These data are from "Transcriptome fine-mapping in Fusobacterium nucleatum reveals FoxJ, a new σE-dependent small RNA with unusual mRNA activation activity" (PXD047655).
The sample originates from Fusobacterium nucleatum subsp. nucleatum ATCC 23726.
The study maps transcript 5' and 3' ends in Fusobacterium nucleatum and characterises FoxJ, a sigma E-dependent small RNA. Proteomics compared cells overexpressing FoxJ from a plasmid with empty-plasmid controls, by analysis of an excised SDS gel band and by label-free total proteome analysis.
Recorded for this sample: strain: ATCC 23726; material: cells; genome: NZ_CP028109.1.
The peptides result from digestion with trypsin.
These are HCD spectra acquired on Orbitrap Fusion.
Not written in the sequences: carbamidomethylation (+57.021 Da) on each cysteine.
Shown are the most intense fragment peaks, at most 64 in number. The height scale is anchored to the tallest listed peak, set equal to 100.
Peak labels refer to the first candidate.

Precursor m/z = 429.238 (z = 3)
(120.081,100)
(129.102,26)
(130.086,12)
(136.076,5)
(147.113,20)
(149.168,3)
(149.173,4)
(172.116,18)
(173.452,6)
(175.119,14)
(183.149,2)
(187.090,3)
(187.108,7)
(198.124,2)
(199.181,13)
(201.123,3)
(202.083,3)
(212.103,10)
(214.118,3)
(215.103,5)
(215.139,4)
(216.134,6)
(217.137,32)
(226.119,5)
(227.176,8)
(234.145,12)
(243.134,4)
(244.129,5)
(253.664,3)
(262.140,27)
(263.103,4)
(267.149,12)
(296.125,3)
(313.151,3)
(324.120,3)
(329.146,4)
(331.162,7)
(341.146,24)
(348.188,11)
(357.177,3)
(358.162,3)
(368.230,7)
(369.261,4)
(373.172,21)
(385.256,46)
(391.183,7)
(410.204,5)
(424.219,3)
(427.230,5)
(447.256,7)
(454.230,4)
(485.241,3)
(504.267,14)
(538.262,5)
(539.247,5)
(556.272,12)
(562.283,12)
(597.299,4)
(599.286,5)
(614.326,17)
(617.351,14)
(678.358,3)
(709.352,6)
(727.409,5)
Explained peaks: 129.102 = y1-H2O, 130.086 = y1-NH3, 147.113 = y1, 187.090 = y3-H2O²⁺, 198.124 = b2-H2O, 214.118 = b4²⁺, 216.134 = b2, 244.129 = y2-H2O, 262.140 = y2, 341.146 = int(PNE), 357.177 = int(NEI), 358.162 = int(LED), 373.172 = y3-H2O, 391.183 = y3, 410.204 = b4-NH3, 427.230 = b4, 454.230 = int(PNEI), 504.267 = y4, 538.262 = b5-H2O, 539.247 = b5-NH3, 556.272 = b5, 617.351 = y5
Ranked matches: {"KSPNEILLEDK": "99%"}
PTMs: none; Chemical formula: C56H96N14O20; Calculated mass: 1284.6925 Da; Matched intensity: 35%; Backbone bonds with an ion: 8 of 10; From protein: Polysaccharide chain length determinant N-terminal domain-containing protein (HMPREF0397_1961, D5RFH6); Residues: 87-97; Protein's organism: Fusobacterium nucleatum
Likely also present: FFDVNSK (2+), giving 234.145 = y2, 348.188 = y3, 447.256 = y4, 562.283 = y5, 709.352 = y6